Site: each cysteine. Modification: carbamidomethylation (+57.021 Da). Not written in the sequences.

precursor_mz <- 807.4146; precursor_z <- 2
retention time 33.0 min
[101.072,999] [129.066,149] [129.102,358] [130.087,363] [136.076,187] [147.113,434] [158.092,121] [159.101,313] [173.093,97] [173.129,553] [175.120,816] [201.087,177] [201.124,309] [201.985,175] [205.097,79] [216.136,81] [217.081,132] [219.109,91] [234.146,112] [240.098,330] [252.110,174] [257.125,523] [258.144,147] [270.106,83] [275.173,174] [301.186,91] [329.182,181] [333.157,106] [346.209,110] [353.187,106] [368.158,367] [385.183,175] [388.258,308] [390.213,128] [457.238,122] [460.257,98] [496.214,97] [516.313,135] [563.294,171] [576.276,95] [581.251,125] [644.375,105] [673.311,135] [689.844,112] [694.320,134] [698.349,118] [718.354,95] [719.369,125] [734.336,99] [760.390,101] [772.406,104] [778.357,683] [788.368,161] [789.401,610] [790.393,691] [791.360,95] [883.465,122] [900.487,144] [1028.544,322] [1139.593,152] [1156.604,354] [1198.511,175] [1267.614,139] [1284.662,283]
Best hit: SLQQQQQQQQLQK as its M+1 isotope
Est. probability: 0.90
Modified residues: none; Chemical formula: C66H113N23O24; Calculated mass: 1611.8329 Da; Share of listed intensity explained: 41%
Assigned peaks: y1 147.113, y2 275.173, y3 388.258, y4 516.313, y5 644.375, y7 900.487, y8 1028.544, y9 1156.604, y10 1284.662, b2 201.124, b3 329.182, b4 457.238, y1-H2O 129.102, y1-NH3 130.087, y2-NH3 258.144, y7-NH3 883.465, y9-NH3 1139.593, y11-NH3++ 698.349, a2 173.129, a3 301.186, internal-QQQ 385.183, Q immonium 101.072

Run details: Organism: Homo sapiens. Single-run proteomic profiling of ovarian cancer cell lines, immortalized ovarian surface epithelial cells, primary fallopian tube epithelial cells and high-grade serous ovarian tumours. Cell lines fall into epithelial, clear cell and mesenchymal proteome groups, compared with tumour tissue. Conditions of this sample: material: cell line; clinical group: cervical cancer; strain: ME180C13. The enzyme used for digestion was trypsin. Fragmentation was done with HCD.